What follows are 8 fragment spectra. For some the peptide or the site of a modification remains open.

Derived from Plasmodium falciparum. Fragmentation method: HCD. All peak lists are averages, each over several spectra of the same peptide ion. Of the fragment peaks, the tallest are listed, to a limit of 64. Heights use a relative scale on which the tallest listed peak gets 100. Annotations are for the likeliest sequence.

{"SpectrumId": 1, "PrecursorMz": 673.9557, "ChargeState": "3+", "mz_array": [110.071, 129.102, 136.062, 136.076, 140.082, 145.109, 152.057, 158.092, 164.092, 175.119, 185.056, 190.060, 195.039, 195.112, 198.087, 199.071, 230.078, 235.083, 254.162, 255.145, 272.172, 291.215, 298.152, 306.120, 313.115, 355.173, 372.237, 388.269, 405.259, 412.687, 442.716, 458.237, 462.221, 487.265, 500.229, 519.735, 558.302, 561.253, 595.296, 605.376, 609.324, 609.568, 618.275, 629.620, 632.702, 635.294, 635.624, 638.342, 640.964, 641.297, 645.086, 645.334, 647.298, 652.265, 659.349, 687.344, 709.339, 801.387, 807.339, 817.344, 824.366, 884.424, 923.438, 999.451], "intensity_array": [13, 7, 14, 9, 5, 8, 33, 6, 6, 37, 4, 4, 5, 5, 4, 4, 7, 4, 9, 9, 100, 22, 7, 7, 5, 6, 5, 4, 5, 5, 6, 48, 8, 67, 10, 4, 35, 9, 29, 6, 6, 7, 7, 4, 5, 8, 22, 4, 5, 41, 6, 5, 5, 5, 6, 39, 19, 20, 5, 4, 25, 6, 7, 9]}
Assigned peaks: [(175.12, "y1 +R"), (272.17, "y2 +P"), (458.24, "y4 +GE"), (595.30, "y5 +H"), (298.15, "y5(2+)"), (709.34, "y6 +N"), (355.17, "y6(2+)"), (824.37, "y7 +D"), (412.69, "y7(2+)"), (923.44, "y8 +V"), (462.22, "y8(2+)"), (519.74, "y9(2+) +D"), (372.24, "b2 +[iTRAQ4plex]-LN"), (487.27, "b3 +D"), (558.30, "b4 +A"), (687.34, "b5 +E"), (801.39, "b6 +N"), (158.09, "y1-17"), (254.16, "y2-18"), (255.15, "y2-17"), (807.34, "y7-17"), (561.25, "y10-98(2+)"), (618.28, "y11-98(2+)"), (884.42, "b7-98"), (999.45, "b8-98"), (659.35, "a5"), (641.30, "precursor-98(3+)"), (230.08, "internal ND"), (110.07, "immonium H"), (145.11, "intact tag")]
Proposed sequence: [iTRAQ4plex]-LNDAENT[Phospho]DVDNHGEPR
Probability correct: 99%
PTMs: an iTRAQ 4-plex tag on the N-terminus and phosphorylation on T7 | Explained intensity: 70% | Backbone bonds with an ion: 13 of 15 | Order not fixed by the main ion series: L1-N2, G13-E14

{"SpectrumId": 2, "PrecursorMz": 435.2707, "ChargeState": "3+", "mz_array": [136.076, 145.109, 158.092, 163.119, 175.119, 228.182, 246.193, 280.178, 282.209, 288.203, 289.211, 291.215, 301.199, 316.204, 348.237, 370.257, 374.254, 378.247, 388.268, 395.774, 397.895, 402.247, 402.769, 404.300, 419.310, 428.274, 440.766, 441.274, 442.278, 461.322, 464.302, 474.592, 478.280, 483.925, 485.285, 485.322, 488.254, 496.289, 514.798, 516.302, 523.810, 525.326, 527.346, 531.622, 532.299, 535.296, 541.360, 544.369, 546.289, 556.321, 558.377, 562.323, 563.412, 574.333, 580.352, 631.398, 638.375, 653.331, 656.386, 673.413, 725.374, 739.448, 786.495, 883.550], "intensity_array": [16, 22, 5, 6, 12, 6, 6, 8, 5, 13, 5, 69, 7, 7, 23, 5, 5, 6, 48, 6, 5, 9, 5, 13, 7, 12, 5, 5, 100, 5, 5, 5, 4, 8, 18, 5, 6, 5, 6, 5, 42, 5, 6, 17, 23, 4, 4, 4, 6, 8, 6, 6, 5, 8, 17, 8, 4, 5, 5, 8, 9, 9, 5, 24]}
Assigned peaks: [(291.22, "y1 +K[iTRAQ4plex]"), (388.27, "y2 +P"), (544.37, "y3 +R"), (673.41, "y4 +E"), (786.50, "y5 +I"), (883.55, "y6 +P"), (442.28, "y6(2+)"), (523.81, "y7(2+) +Y"), (631.40, "b4"), (370.26, "y2-18"), (527.35, "y3-17"), (656.39, "y4-17"), (496.29, "internal PIER"), (136.08, "immonium Y"), (145.11, "intact tag")]
Proposed sequence: [iTRAQ4plex]-LYPIERPK[iTRAQ4plex]
Probability correct: 99%
PTMs: an iTRAQ 4-plex tag on the N-terminus and an iTRAQ 4-plex tag on K8 | Explained intensity: 49% | Backbone bonds with an ion: 7 of 7 | Order not fixed by the main ion series: none

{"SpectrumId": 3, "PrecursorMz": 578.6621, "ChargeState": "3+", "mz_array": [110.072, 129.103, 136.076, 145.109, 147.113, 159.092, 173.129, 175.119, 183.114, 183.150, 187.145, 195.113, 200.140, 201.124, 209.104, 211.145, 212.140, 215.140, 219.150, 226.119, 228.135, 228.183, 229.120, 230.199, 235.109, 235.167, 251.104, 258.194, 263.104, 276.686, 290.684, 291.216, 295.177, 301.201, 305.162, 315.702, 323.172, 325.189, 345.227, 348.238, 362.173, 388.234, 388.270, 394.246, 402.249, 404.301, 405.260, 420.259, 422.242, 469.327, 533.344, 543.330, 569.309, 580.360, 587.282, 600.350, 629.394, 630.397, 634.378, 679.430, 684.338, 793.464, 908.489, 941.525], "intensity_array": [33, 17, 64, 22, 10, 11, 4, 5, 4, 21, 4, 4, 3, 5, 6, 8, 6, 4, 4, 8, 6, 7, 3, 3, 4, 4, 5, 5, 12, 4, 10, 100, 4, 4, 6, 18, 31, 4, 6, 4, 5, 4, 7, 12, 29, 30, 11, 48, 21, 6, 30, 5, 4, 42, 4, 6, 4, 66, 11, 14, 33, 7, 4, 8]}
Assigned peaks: [(291.22, "y1 +K[iTRAQ4plex]"), (420.26, "y2 +E"), (533.34, "y3 +I"), (630.40, "y4 +P"), (315.70, "y4(2+)"), (793.46, "y5 +Y"), (908.49, "y6 +D"), (258.19, "b1 +[iTRAQ4plex]-I"), (580.36, "b4 +PPQ"), (679.43, "b5 +V"), (941.53, "b7 +FD"), (402.25, "y2-18"), (569.31, "y8-17(2+)"), (230.20, "a1"), (183.15, "internal PI-28"), (195.11, "internal PP"), (200.14, "internal QV-28"), (211.15, "internal PI"), (226.12, "internal PQ"), (228.14, "internal QV"), (235.11, "internal FD-28"), (263.10, "internal FD"), (323.17, "internal PPQ"), (325.19, "internal PQV"), (362.17, "internal VFD"), (422.24, "internal PPQV"), (587.28, "internal PQVFD"), (684.34, "internal PPQVFD"), (136.08, "immonium Y"), (145.11, "intact tag")]
Proposed sequence: [iTRAQ4plex]-IPPQVFDYPIEK[iTRAQ4plex]
Probability correct: 99%
PTMs: an iTRAQ 4-plex tag on the N-terminus and an iTRAQ 4-plex tag on K12 | Explained intensity: 70% | Backbone bonds with an ion: 9 of 11 | Order not fixed by the main ion series: P2-Q4

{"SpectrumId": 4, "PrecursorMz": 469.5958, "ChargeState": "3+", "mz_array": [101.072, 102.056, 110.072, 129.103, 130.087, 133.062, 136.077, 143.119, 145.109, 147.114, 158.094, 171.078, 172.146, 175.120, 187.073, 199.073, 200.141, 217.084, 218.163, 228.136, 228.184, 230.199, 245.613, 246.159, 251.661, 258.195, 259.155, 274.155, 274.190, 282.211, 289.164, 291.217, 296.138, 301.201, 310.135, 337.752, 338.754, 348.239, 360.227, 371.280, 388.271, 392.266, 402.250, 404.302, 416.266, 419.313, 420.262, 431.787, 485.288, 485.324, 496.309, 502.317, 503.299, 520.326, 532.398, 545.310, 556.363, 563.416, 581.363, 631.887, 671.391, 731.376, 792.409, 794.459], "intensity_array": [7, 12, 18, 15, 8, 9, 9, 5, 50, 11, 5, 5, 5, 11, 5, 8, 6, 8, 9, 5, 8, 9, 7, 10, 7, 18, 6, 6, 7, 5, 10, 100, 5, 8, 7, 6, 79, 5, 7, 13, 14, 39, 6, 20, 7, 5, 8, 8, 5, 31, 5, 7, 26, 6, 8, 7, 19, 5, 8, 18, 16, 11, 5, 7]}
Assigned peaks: [(291.22, "y1 +K[iTRAQ4plex]"), (392.27, "y2 +T"), (520.33, "y3 +Q"), (258.20, "b1 +[iTRAQ4plex]-I"), (371.28, "b2 +I"), (485.32, "b3 +N"), (556.36, "b4 +A"), (671.39, "b5 +D"), (274.19, "y1-17"), (502.32, "y3-18"), (503.30, "y3-17"), (251.66, "y3-18(2+)"), (230.20, "a1"), (101.07, "immonium Q"), (145.11, "intact tag")]
Proposed sequence: [iTRAQ4plex]-IINADTDQTK[iTRAQ4plex]
Probability correct: 99%
PTMs: an iTRAQ 4-plex tag on the N-terminus and an iTRAQ 4-plex tag on K10 | Explained intensity: 43% | Backbone bonds with an ion: 8 of 9 | Order not fixed by the main ion series: T6-D7

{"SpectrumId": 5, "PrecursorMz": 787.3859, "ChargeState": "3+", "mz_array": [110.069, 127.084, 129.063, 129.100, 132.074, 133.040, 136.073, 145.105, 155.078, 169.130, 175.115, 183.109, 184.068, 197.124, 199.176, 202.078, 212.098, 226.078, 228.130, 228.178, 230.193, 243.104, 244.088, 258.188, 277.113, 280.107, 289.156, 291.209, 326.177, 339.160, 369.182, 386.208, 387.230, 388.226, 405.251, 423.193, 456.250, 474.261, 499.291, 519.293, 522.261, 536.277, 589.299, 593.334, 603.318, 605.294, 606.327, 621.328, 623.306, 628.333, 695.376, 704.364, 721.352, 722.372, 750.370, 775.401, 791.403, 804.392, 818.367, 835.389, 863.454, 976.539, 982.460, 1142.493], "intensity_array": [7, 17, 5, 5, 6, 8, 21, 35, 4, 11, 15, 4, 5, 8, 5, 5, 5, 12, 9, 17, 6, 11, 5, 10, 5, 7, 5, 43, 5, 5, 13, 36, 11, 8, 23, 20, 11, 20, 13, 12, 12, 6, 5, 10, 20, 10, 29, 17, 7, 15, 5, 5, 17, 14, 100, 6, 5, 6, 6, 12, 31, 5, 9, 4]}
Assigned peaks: [(291.21, "y1 +K[iTRAQ4plex]"), (405.25, "y2 +N"), (519.29, "y3 +N"), (606.33, "y4 +S"), (721.35, "y5 +D"), (835.39, "y6 +N"), (982.46, "y7 +F"), (1142.49, "y8 +C[Carbamidomethyl]"), (258.19, "b1 +[iTRAQ4plex]-I"), (387.23, "b2 +E"), (474.26, "b3 +S"), (621.33, "b4 +F"), (750.37, "b5 +E"), (863.45, "b6 +I"), (976.54, "b7 +L"), (388.23, "y2-17"), (589.30, "y4-17"), (818.37, "y6-17"), (456.25, "b3-18"), (603.32, "b4-18"), (230.19, "a1"), (593.33, "a4"), (722.37, "a5"), (184.07, "internal SN-18"), (202.08, "internal SN"), (228.13, "internal LN"), (243.10, "internal NQ"), (277.11, "internal FE"), (133.04, "immonium C(cam)"), (145.11, "intact tag")]
Proposed sequence: [iTRAQ4plex]-IESFEILNQC[Carbamidomethyl]FNDSNNK[iTRAQ4plex]
Probability correct: 99%
PTMs: an iTRAQ 4-plex tag on the N-terminus, carbamidomethylation on C10 and an iTRAQ 4-plex tag on K17 | Explained intensity: 60% | Backbone bonds with an ion: 15 of 16 | Order not fixed by the main ion series: N8-Q9

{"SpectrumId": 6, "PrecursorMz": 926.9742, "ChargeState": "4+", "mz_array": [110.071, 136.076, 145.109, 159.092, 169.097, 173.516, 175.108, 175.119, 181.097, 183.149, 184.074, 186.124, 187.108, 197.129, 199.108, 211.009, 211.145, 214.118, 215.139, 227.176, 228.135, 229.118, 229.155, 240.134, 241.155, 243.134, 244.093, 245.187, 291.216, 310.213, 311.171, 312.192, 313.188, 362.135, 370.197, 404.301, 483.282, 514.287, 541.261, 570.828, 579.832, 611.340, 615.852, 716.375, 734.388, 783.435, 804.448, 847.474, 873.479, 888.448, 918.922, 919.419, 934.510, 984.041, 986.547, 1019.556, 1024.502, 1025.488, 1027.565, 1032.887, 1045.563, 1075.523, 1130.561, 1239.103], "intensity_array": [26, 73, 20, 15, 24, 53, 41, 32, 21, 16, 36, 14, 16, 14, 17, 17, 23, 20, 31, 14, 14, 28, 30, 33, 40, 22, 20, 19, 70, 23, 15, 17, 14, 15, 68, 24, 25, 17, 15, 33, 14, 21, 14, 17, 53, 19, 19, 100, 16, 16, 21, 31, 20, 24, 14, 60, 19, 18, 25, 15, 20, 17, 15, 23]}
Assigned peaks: [(175.12, "y1 +R"), (1024.50, "y8"), (918.92, "y15(2+)"), (1025.49, "y17(2+) +NV"), (734.39, "b5"), (847.47, "b6 +I"), (1045.56, "b8 +PT"), (240.13, "y4-17(2+)"), (716.38, "b5-18"), (1027.57, "b8-18"), (312.19, "internal IPT"), (313.19, "internal VVN"), (611.34, "internal PTLAID"), (110.07, "immonium H"), (136.08, "immonium Y"), (145.11, "intact tag"), (919.42, "y15(2+)+i")]
Proposed sequence: [iTRAQ4plex]-IM[Oxidation]LSEIPTLAIDVVNVYENTSAFHDEFIAHR
Probability correct: 60%

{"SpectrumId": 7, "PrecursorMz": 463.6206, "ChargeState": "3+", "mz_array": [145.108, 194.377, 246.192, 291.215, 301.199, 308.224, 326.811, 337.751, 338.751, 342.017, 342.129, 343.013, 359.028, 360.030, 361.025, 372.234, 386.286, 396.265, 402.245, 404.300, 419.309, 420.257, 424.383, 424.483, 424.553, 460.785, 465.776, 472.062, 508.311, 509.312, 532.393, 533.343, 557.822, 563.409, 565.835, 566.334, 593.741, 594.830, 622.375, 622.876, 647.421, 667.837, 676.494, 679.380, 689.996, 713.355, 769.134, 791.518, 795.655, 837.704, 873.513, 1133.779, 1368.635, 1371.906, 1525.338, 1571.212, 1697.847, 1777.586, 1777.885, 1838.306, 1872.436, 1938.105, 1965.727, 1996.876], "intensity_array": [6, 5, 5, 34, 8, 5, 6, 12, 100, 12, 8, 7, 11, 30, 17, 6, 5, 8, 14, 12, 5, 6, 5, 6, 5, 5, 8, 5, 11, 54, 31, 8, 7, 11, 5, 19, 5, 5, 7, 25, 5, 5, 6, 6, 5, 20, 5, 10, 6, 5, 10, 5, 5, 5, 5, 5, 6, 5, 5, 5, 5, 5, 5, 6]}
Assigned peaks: [(291.22, "y1 +K[iTRAQ4plex]"), (563.41, "y2 +K[iTRAQ4plex]"), (676.49, "y3 +I"), (338.75, "y3(2+)"), (791.52, "y4 +D"), (396.27, "y4(2+)"), (460.79, "y5(2+) +E"), (509.31, "y6(2+) +P"), (566.33, "y7(2+) +N"), (372.23, "b2 +[iTRAQ4plex]-LN"), (713.36, "b5 +PED"), (557.82, "y7-17(2+)"), (342.13, "internal PED"), (386.29, "internal IK[iTRAQ4plex]"), (145.11, "intact tag")]
Proposed sequence: [iTRAQ4plex]-LNPEDIK[iTRAQ4plex]K[iTRAQ4plex]
Probability correct: 99%
PTMs: an iTRAQ 4-plex tag on the N-terminus, an iTRAQ 4-plex tag on K7 and an iTRAQ 4-plex tag on K8 | Explained intensity: 43% | Backbone bonds with an ion: 7 of 7 | Order not fixed by the main ion series: none

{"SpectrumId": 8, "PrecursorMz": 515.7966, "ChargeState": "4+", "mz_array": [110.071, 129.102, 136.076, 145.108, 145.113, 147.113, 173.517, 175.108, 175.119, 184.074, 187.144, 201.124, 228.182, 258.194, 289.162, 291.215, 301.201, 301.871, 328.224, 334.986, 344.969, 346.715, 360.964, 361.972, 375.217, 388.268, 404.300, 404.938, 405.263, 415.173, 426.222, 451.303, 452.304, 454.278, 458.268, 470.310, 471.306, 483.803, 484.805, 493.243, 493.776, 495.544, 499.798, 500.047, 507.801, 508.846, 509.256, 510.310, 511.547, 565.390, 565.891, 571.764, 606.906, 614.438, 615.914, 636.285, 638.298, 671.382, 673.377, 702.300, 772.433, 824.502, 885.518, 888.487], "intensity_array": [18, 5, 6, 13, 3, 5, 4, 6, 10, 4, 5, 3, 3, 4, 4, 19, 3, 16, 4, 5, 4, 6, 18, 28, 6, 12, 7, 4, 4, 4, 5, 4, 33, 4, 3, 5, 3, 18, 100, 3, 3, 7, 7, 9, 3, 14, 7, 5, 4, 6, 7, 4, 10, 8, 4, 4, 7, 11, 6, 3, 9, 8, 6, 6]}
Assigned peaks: [(175.12, "y1 +R"), (289.16, "y2 +N"), (426.22, "y3 +H"), (702.30, "y5 +EM[Oxidation]"), (452.30, "b4(2+)"), (301.87, "b4(3+)"), (508.85, "b5(2+) +I"), (565.39, "b6(2+) +L"), (615.91, "b7(2+) +T"), (509.26, "y4-64"), (638.30, "y5-64"), (606.91, "b7-18(2+)"), (499.80, "precursor-64(4+)"), (511.55, "precursor-17(4+)"), (328.22, "internal ILT"), (110.07, "immonium H"), (145.11, "intact tag"), (500.05, "precursor-64(4+)+i"), (565.89, "b6(2+)+i")]
Proposed sequence: [iTRAQ4plex]-K[iTRAQ4plex]K[iTRAQ4plex]VDILTQEM[Oxidation]HNR
Probability correct: 99%
PTMs: an iTRAQ 4-plex tag on the N-terminus, an iTRAQ 4-plex tag on K1, an iTRAQ 4-plex tag on K2 and oxidation on M10 | Explained intensity: 32% | Backbone bonds with an ion: 8 of 12 | Order not fixed by the main ion series: K1-D4, E9-M10